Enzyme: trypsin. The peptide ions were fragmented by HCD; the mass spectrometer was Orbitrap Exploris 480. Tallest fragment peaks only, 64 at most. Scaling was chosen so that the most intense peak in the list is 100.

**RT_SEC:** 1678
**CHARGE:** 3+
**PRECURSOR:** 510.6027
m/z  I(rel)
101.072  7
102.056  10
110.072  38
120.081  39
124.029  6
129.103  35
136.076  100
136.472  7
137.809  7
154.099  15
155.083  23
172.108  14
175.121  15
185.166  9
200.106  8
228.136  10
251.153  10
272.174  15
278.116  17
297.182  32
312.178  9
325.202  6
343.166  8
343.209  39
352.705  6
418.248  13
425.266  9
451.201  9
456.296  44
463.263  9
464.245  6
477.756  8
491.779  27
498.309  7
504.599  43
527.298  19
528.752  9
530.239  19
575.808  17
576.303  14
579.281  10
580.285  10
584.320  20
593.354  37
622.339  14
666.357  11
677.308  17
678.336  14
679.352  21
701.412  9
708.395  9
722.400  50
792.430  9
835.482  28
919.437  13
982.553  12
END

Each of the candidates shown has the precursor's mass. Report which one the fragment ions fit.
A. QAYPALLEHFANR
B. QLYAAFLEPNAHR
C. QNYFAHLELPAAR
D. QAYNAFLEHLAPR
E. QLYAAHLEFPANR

D: QAYNAFLEHLAPR.

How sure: very strong, 99%
Peak identities: 101.07 is a1 | 102.06 is Imm-E | 110.07 is Imm-H | 120.08 is Imm-F | 136.08 is Imm-Y | 172.11 is y3^2 | 175.12 is y1 | 200.11 is b2 | 251.15 is int. HL | 272.17 is y2 | 278.12 is int. YN | 297.18 is y5^2 | 325.20 is y3-H2O | 343.21 is y3 | 418.25 is y7^2 | 456.30 is y4 | 491.78 is y8^2 | 504.60 is parent-H2O^3 | 527.30 is y9^2 | 528.75 is b9-H2O^2 | 530.24 is b5-H2O | 575.81 is y10-NH3^2 | 584.32 is y10^2 | 593.35 is y5 | 677.31 is b6-H2O | 678.34 is b12^2 | 722.40 is y6 | 835.48 is y7 | 919.44 is b8-H2O | 982.55 is y8